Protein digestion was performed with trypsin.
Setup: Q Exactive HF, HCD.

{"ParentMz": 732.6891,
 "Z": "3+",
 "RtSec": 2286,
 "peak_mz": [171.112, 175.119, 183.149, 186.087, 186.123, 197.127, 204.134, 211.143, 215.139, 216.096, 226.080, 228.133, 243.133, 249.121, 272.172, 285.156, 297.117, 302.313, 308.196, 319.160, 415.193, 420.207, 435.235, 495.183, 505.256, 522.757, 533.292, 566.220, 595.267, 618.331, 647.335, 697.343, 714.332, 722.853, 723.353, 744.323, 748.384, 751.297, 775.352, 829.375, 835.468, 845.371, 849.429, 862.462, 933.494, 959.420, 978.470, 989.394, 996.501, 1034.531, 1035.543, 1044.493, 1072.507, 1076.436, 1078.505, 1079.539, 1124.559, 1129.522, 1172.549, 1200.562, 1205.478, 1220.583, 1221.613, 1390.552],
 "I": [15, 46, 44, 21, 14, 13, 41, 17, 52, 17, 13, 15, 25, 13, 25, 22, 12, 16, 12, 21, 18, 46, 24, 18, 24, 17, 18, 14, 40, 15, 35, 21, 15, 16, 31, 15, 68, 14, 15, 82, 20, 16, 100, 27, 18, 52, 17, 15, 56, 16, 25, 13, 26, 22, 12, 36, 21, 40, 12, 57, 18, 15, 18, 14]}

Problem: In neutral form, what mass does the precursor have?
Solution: Using (m/z − 1.00728) × 3, the mass is 2195.045 Da.

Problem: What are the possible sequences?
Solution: GAYSVHETGGLGAFTTNITDGK, very high

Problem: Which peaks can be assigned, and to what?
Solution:
ion	m/z
y2-H2O	186.123
y2	204.134
internal TGG	216.096
internal GGL	228.133
internal GGLG	285.156
y3	319.160
y4	420.207
y5	533.292
y6	647.335
b7	744.323
y7	748.384
b8	845.371
y8	849.429
b10	959.420
y9	996.501
b11	1072.507
y11	1124.559
b12	1129.522
b13	1200.562

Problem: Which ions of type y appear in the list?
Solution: y2, y3, y4, y5, y6, y7, y8, y9 and y11.